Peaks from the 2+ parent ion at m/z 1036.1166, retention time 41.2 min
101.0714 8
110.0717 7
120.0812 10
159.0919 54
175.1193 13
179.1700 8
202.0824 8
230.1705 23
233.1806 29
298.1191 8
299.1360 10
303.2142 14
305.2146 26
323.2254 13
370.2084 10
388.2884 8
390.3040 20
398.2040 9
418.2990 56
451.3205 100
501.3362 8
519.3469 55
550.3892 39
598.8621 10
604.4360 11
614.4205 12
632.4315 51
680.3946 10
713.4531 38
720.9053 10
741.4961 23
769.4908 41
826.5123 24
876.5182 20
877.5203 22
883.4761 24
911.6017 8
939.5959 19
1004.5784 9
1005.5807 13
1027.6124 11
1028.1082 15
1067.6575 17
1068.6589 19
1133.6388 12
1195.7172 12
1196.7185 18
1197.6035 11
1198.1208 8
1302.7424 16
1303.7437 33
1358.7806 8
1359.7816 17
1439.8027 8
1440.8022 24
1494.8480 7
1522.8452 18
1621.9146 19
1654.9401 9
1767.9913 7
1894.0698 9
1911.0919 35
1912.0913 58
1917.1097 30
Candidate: (tmtpro)-LTLHGLQQYYVK(tmtpro) (99%)
Mods: a TMTpro tag on the N-terminus and a TMTpro tag on K12; Elemental formula: C85[13C]14H157N19[15N]4O24; Theoretical neutral mass: 2070.2123 Da; Explained intensity: 54%; Measured neutral mass: 2070.219 Da
Ions assigned: immonium Q 101.0714 | immonium H 110.0717 | tag ion 305.2146 | int(LQQ) 370.2084 | a1 390.3040 | b1 418.2990 | y1 451.3205 | b2-18 501.3362 | b2 519.3469 | y2 550.3892 | a3 604.4360 | b3-18 614.4205 | b3 632.4315 | y3 713.4531 | a4 741.4961 | b4 769.4908 | b5 826.5123 | y4 876.5182 | y4+i 877.5203 | a6 911.6017 | b6 939.5959 | y5 1004.5784 | b7 1067.6575 | b7+i 1068.6589 | b8 1195.7172 | b8+i 1196.7185 | y8 1302.7424 | b9 1358.7806 | y9 1439.8027

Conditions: The sample was prepared from Homo sapiens. Recorded for this sample: material: cells; health: childhood B cell precursor acute lymphoblastic leukemia; extract: soluble protein after heat treatment; fraction: 56. Protease used: trypsin. Fragmentation: HCD; instrument: Q Exactive HF.